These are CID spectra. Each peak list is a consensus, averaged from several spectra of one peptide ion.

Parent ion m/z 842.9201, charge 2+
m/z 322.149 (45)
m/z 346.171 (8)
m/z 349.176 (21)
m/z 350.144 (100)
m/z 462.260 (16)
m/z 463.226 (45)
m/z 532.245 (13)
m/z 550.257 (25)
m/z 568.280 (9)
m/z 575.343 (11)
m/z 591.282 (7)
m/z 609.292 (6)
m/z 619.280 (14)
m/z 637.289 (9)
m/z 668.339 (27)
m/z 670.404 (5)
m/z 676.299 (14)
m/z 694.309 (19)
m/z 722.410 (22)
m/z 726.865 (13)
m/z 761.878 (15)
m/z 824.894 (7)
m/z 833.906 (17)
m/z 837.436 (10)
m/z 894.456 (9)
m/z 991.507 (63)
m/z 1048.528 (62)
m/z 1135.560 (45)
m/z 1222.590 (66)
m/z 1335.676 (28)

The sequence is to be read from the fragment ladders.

The precursor is at m/z 842.9201, its charge is 2+, and its neutral mass is 1683.826 Da.

Beginning at water plus a proton (19.018), read the y ions from the C-terminus:
y? 349.176: +330.158 = residues left unassigned
y? 462.260: +113.084 = L/I
y? 575.343: +113.083 = L/I
y? 722.410: +147.067 = F
y? 837.436: +115.026 = D
y? 894.456: +57.020 = G
y? 991.507: +97.051 = P
y? 1048.528: +57.021 = G
y? 1135.560: +87.032 = S
y? 1222.590: +87.030 = S
y? 1335.676: +113.086 = L/I
Last y -> MH+ (whole peptide): 349.16 = maybe W + Y; order not shown

b fragments, read from the N-terminus, starting with one proton (1.007):
b2 350.144: +349.137 = maybe W + Y; order not shown
b3 463.226: +113.082 = L/I
b4 550.257: +87.031 = S
b5 637.289: +87.032 = S
b6 694.309: +57.020 = G

Reading, N- to C-terminus: [349.137]LSSGPGDFLL[330.158] (unresolved stretches are given as masses). L stands for leucine or isoleucine, which have the same mass.

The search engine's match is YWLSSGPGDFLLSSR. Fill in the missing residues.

349.137 Da is YW, whose residues add up to 349.143.
330.158 Da is SSR, whose residues add up to 330.165.
Calculated mass 1683.826 Da; observed 1683.826 Da.

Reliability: 99%
Peak annotations: {"350.144": "b2", "1222.590": "y12", "991.507": "y9", "1048.528": "y10", "1135.560": "y11", "322.149": "a2", "463.226": "b3", "1335.676": "y13", "668.339": "y13(2+)", "550.257": "b4", "722.410": "y6", "349.176": "y3", "694.309": "b6", "833.906": "precursor-H2O(2+)", "462.260": "y4", "619.280": "b5-H2O", "676.299": "b6-H2O", "532.245": "b4-H2O", "575.343": "y5", "837.436": "y7", "637.289": "b5", "894.456": "y8", "568.280": "y11(2+)", "609.292": "a5"}